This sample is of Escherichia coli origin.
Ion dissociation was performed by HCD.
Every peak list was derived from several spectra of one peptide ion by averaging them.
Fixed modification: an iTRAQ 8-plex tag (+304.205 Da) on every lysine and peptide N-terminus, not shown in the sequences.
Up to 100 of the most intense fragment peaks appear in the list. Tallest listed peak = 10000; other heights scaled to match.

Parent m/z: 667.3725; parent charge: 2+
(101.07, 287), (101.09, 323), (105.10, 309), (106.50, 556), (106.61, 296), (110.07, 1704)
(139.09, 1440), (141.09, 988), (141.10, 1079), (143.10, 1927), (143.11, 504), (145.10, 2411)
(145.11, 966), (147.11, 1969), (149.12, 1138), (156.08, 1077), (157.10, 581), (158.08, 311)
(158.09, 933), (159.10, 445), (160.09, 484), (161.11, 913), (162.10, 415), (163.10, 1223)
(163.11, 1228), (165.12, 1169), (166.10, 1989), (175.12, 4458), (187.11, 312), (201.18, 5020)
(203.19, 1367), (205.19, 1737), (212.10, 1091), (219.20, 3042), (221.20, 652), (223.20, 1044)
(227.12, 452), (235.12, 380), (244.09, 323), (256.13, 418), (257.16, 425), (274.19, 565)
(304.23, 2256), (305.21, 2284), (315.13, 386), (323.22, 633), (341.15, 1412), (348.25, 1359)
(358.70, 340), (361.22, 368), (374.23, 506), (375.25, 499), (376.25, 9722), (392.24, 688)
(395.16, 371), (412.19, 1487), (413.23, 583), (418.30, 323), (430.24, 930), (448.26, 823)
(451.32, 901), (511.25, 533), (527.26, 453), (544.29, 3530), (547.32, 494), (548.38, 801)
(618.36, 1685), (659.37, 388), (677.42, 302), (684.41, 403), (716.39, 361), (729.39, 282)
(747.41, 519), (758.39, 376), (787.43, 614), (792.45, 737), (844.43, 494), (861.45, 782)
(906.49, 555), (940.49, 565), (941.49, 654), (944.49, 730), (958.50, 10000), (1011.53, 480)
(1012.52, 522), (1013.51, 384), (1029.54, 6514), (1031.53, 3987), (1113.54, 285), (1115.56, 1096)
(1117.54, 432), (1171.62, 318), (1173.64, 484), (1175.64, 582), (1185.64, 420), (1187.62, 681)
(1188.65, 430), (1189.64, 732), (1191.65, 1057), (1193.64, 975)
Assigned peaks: y1 +R = 175.12, y2 +V = 274.19, y3 +S = 361.22, y4 +S = 448.26, y5 +V = 547.32, y6 +A = 618.36, y7 +E = 747.41, y8 +N = 861.45, y9 +P = 958.50, b1 +A = 376.25, b4 +PNE = 716.39, b5 +A = 787.43, y1-NH3 = 158.09, y2-NH3 = 257.16, y4-H2O = 430.24, y7-H2O = 729.39, y8-NH3 = 844.43, y9-H2O = 940.49, y9-NH3 = 941.49, a1 = 348.25, NEA internal = 315.13, PNE internal = 341.15, PNEA internal = 412.19, PNEAV internal = 511.25, tag ion = 305.21
Candidates: {"APNEAVSSVR": "99%"}
PTMs: only the fixed ones
Theoretical neutral mass: 1332.7304 Da
Matched intensity: 36%
Cleavages seen: 9 of 9
Protein match: Alpha-2-macroglobulin (yfhM, P76578)
Position in protein: 727-736
Order taken from the database: none